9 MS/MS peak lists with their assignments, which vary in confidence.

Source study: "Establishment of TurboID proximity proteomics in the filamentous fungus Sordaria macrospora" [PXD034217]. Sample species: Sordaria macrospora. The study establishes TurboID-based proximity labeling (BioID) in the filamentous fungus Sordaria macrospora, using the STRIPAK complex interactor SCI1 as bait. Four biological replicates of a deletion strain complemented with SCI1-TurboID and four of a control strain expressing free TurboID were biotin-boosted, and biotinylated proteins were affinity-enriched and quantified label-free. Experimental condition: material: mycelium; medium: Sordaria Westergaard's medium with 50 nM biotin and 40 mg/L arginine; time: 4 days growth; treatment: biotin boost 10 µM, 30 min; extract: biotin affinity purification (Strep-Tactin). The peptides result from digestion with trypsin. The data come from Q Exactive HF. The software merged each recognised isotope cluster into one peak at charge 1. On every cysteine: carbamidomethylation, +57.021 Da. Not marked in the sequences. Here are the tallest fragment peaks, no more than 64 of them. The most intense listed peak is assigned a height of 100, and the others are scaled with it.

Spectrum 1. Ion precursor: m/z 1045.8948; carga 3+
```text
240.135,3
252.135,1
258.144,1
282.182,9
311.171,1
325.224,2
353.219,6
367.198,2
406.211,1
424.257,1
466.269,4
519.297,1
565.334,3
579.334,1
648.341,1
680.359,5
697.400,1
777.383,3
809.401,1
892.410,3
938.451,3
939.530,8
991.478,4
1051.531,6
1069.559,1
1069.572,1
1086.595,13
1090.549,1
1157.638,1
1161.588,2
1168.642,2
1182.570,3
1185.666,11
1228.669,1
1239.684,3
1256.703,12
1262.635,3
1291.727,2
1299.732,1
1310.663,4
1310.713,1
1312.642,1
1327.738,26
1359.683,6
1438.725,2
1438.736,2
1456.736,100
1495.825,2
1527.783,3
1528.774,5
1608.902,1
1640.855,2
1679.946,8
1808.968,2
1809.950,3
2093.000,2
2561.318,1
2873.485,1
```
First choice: KLVGNNALEFVAAPALAPPTAVVDEELMQK
Probability correct: 0.99
Not ruled out: nothing close
Mods: none
Calculated monoisotopic mass: 3134.6686 Da
Error: -1.9 ppm
Intensity explained: 86%
Labelled peaks:
240.135  internal-AAP
258.144  y2-NH3
282.182  internal-PAL
311.171  internal-AAPA
353.219  internal-APAL
367.198  internal-APPT
406.211  y3
466.269  internal-PPTAV
519.297  y4
565.334  internal-PPTAVV
648.341  y5
697.400  b7
777.383  y6
892.410  y7
939.530  b9
991.478  y8
1069.572  b10-NH3
1086.595  b10
1090.549  y9
1161.588  y10
1168.642  b11-NH3
1185.666  b11
1239.684  b12-NH3
1256.703  b12
1262.635  y11
1310.713  b13-NH3
1327.738  b13
1359.683  y12
1438.725  y13-H2O
1438.736  y28-H2O++
1456.736  y13
1495.825  b15
1527.783  y14
1528.774  y14 M+1
1608.902  b16
1640.855  y15
1679.946  b17
1808.968  y17

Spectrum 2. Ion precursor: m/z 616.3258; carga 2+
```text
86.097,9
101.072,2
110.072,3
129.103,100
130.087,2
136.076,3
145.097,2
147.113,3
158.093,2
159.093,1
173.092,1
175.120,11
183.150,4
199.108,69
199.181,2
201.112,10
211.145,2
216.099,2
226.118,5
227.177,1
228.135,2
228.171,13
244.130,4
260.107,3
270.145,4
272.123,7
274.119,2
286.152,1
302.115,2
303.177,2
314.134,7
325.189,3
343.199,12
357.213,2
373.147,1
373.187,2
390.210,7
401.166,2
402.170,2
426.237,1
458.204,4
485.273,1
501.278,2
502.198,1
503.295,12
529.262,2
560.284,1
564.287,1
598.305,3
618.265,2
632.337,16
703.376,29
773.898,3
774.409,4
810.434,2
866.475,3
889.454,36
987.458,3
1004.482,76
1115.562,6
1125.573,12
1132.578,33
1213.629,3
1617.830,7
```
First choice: VKDWAELSQR
Probability correct: 0.99
Not ruled out: nothing close
Mods: none
Calculated monoisotopic mass: 1230.6357 Da
Error: +1.1 ppm
Intensity explained: 49%
Source protein: Glutamate synthase [NADH] (SMACR_02431, A0A8S8ZNE8)
Species: Sordaria macrospora
Labelled peaks:
86.097  immonium L/I
101.072  immonium Q
158.093  y1-NH3
159.093  immonium W
175.120  y1
211.145  b2-NH3
216.099  internal-SQ
228.171  b2
244.130  internal-KD
274.119  internal-DW-CO
286.152  y2-NH3
302.115  internal-DW
303.177  y2
325.189  b3-H2O
343.199  b3
373.187  y3-NH3
390.210  y3
502.198  internal-DWAE
503.295  y4
632.337  y5
703.376  y6
889.454  y7
987.458  y8-NH3
1004.482  y8
1132.578  y9

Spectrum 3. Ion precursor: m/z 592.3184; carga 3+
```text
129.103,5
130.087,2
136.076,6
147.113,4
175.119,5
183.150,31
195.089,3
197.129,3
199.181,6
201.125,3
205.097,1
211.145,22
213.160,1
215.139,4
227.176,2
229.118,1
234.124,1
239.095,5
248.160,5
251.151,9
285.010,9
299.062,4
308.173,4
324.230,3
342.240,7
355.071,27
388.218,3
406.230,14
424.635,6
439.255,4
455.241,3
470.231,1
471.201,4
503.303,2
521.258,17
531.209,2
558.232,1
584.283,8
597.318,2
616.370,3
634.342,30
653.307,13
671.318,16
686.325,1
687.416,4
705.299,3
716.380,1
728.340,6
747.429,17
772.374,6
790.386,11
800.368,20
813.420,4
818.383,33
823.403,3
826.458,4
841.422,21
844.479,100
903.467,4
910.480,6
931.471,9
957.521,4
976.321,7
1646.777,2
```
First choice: LHGFESFLPLIDGTTK
Probability correct: 0.99
Not ruled out: nothing close
Mods: none
Calculated monoisotopic mass: 1773.9301 Da
Error: +1.8 ppm
Intensity explained: 71%
Labelled peaks:
129.103  y1-H2O
130.087  y1-NH3
147.113  y1
183.150  internal-LP-CO
195.089  internal-HG
199.181  internal-LI-CO
201.125  internal-ID-CO
205.097  internal-GF
211.145  internal-LP
227.176  internal-LI
229.118  internal-ID
248.160  y2
251.151  b2
308.173  b3
324.230  internal-LPL
388.218  y4-H2O
406.230  y4
439.255  internal-PLID
455.241  b4
471.201  internal-HGFE
521.258  y5
584.283  b5
634.342  y6
653.307  b6-H2O
671.318  b6
747.429  y7
790.386  a7
800.368  b7-H2O
818.383  b7
844.479  y8
931.471  b8

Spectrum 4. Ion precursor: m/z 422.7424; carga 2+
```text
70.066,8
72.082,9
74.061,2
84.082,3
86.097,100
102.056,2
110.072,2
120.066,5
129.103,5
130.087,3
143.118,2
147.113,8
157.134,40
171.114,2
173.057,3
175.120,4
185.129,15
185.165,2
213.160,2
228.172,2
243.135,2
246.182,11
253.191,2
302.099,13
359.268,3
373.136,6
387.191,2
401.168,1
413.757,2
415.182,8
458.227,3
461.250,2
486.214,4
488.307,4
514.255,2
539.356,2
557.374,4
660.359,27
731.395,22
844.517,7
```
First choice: IQDEVIK
Probability correct: 0.55
Not ruled out: nothing close
Labelled peaks:
72.082  immonium V
84.082  immonium K-NH3
86.097  immonium L/I
102.056  immonium E
129.103  y1-H2O
130.087  y1-NH3
147.113  y1
185.165  internal-VI-CO
213.160  internal-VI
359.268  y3
373.136  internal-QDE
458.227  a4
486.214  b4
488.307  y4
731.395  y6

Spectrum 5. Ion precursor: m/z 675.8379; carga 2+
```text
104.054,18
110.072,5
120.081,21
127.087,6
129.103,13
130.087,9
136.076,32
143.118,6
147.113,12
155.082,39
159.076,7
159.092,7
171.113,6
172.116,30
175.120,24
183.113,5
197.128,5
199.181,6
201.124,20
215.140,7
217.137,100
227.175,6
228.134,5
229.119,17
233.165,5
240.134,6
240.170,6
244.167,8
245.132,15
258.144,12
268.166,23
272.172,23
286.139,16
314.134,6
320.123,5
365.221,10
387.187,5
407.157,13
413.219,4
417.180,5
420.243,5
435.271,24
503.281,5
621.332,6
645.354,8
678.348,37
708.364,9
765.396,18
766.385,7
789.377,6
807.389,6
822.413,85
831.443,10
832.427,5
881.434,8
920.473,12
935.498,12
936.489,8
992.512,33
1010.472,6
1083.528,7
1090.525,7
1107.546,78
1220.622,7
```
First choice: DAYGIWAAVQEK
Probability correct: 0.90
Not ruled out: nothing close
Mods: none
Calculated monoisotopic mass: 1349.6616 Da
Error: -0.2 ppm
Intensity explained: 14%
Source protein: Uncharacterized protein (SMACR_02761, A0A8S8ZGV8)
Species: Sordaria macrospora
Labelled peaks:
129.103  y1-H2O
130.087  y1-NH3
136.076  immonium Y
147.113  y1
159.076  a2
159.092  immonium W
258.144  y2-H2O
387.187  y3-NH3
407.157  b4
503.281  y4
645.354  y6
831.443  y7

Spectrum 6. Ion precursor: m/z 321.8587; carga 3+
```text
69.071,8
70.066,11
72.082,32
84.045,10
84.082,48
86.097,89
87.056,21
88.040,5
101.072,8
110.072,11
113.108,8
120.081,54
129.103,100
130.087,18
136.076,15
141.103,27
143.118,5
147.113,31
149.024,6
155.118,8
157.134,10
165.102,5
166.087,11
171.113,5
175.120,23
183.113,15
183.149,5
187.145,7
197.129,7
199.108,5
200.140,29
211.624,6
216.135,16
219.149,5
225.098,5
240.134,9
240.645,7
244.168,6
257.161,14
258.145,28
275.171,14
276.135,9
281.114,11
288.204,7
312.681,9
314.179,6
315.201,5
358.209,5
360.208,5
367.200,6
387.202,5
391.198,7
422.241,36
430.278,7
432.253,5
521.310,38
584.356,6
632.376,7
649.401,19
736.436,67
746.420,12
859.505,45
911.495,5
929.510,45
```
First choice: NLSKVFQK
Probability correct: 0.99
Not ruled out: nothing close
Mods: none
Calculated monoisotopic mass: 962.5549 Da
Error: -0.7 ppm
Intensity explained: 63%
Source protein: Biotin carboxylase (SMACR_09567, A0A8S8ZG96)
Species: Sordaria macrospora
Labelled peaks:
72.082  immonium V
84.045  immonium Q-NH3
84.082  immonium K-NH3
86.097  immonium L/I
87.056  a1
101.072  immonium Q
120.081  immonium F
129.103  y1-H2O
130.087  y1-NH3
147.113  y1
200.140  a2
211.624  y3++
216.135  internal-SK
257.161  y2-H2O
258.145  y2-NH3
275.171  y2
276.135  internal-FQ
315.201  internal-SKV
360.208  y6-NH3++
422.241  y3
521.310  y4
632.376  y5-NH3
649.401  y5
736.436  y6

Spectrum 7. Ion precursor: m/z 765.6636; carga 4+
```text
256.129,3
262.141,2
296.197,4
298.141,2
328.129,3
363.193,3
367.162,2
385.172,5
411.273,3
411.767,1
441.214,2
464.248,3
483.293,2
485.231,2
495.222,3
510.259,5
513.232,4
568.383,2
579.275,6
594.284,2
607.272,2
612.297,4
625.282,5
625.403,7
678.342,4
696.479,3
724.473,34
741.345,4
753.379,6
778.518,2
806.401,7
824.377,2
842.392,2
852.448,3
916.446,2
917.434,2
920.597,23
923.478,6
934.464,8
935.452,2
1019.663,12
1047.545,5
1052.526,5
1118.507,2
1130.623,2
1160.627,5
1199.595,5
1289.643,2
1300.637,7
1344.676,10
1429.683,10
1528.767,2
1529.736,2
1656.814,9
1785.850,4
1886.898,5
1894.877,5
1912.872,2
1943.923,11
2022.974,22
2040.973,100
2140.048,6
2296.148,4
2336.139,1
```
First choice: KLAIAAGVPVVPGTEGAVETFEAVKDFTDK
Probability correct: 0.99
Not ruled out: nothing close
Mods: none
Calculated monoisotopic mass: 3058.6227 Da
Error: +0.9 ppm
Intensity explained: 75%
Source protein: Pyruvate carboxylase (SMACR_05967, A0A8S8ZUM7)
Species: Sordaria macrospora
Labelled peaks:
256.129  internal-PGT
262.141  y2
296.197  b3-NH3
363.193  y3
385.172  internal-PGTE
411.273  b9++
510.259  y4
513.232  internal-PGTEGA
568.383  b6
607.272  y5-H2O
625.282  y5
625.403  b7
696.479  a8
724.473  b8
753.379  y6
852.448  y7
920.597  b10
923.478  y8
935.452  y17-NH3++
1019.663  b11
1052.526  y9
1199.595  y10
1300.637  y11
1429.683  y12
1528.767  y13
1656.814  y15
1785.850  y16
1886.898  y17
1943.923  y18
2022.974  y19-H2O
2040.973  y19
2140.048  y20
2336.139  y22

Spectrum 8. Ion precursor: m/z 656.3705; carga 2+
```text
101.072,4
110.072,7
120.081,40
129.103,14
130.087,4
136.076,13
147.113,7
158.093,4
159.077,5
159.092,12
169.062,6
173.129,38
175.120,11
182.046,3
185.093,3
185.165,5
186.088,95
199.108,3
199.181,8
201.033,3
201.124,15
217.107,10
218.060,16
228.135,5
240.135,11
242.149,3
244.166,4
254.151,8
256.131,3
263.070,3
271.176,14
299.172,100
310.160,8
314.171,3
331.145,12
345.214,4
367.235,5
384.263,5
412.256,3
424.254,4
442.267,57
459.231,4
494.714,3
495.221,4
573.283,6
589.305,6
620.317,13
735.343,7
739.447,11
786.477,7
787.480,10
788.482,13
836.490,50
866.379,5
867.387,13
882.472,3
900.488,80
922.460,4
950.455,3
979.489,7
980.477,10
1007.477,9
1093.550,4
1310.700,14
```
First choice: ANLIPTLM[Oxidation]PPTK
Probability correct: 0.99
Not ruled out: nothing close
Mods: oxidation on M8
Calculated monoisotopic mass: 1310.7268 Da
Error: -0.3 ppm
Intensity explained: 54%
Source protein: Nucleoporin POM33 (SMACR_00774, A0A8S8ZVA8)
Species: Sordaria macrospora
Labelled peaks:
129.103  y1-H2O
130.087  y1-NH3
147.113  y1
158.093  a2
169.062  b2-NH3
186.088  b2
199.108  internal-PT
228.135  internal-NL
271.176  a3
299.172  b3
345.214  y3
384.263  a4
412.256  b4
424.254  y4-H2O
442.267  y4
459.231  internal-PTLM[Oxidation]
589.305  y5
836.490  y8-CH4SO
882.472  y8-H2O
900.488  y8

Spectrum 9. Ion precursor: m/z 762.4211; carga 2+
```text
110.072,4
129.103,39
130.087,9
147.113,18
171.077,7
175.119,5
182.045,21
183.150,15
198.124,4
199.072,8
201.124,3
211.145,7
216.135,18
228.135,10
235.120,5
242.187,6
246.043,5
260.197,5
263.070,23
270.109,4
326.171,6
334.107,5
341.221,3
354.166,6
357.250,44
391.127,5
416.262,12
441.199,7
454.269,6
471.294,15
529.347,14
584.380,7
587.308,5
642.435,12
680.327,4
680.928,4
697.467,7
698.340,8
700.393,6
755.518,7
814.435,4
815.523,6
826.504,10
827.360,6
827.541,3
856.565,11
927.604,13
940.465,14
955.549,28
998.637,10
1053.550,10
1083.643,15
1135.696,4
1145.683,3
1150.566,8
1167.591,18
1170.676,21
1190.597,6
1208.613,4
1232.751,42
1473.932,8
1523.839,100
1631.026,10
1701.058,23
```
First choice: [Gln->pyro-Glu]-QEISKEELLNPIK
Probability correct: 0.99
Not ruled out: nothing close
Mods: cyclisation to pyroglutamate on the N-terminus
Calculated monoisotopic mass: 1522.8243 Da
Error: +2.2 ppm
Intensity explained: 54%
Source protein: Inorganic pyrophosphatase (SMACR_00229, A0A8S9A903)
Species: Sordaria macrospora
Labelled peaks:
129.103  y1-H2O
130.087  y1-NH3
147.113  y1
242.187  y2-H2O
260.197  y2
326.171  a3
341.221  internal-LLN
354.166  b3
357.250  y3
441.199  b4
454.269  y4-NH3
471.294  y4
584.380  y5
680.327  b6-H2O
697.467  y6
698.340  b6
826.504  y7
940.465  b8
955.549  y8
1053.550  b9
1083.643  y9
1150.566  b10-NH3
1167.591  b10
1170.676  y10
1523.839  prec